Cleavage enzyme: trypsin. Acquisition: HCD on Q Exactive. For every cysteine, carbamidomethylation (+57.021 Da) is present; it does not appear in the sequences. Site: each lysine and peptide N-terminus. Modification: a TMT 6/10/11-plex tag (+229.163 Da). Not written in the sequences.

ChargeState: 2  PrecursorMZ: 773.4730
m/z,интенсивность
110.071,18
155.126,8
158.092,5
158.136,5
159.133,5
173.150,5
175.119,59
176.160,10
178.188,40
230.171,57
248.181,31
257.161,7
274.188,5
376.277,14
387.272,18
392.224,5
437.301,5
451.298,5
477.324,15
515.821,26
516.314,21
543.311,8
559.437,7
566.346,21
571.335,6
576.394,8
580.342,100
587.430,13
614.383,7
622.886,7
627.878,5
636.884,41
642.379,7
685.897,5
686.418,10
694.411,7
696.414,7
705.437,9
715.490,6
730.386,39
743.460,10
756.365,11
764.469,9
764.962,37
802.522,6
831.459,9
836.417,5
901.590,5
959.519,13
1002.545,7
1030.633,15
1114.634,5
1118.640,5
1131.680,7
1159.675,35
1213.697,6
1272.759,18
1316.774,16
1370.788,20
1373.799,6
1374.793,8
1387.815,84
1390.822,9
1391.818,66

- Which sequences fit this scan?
  1. KQSVEEIVR (near certain, 99%)

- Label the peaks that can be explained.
  175.119  y1+
274.188  y2+
387.272  y3+
516.314  y4+
831.459  y7+
959.519  y8+
587.430  b1+
715.490  b2+
802.522  b3+
901.590  b4+
451.298  b4++
1030.633  b5+
515.821  b5++
1159.675  b6+
580.342  b6++
1272.759  b7+
636.884  b7++
686.418  b8++
158.092  y1-NH3+
257.161  y2-NH3+
571.335  b6-H2O++
627.878  b7-H2O++
559.437  a1+
1131.680  a6+
764.469  precursor-H2O++
764.962  precursor-NH3++
230.171  tag ion

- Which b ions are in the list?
  b1, b2, b3, b4, b5, b6, b7 and b8.

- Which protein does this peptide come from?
  Phosphoglucomutase-like protein 5 (PGM5, Q15124), residues 411 to 419.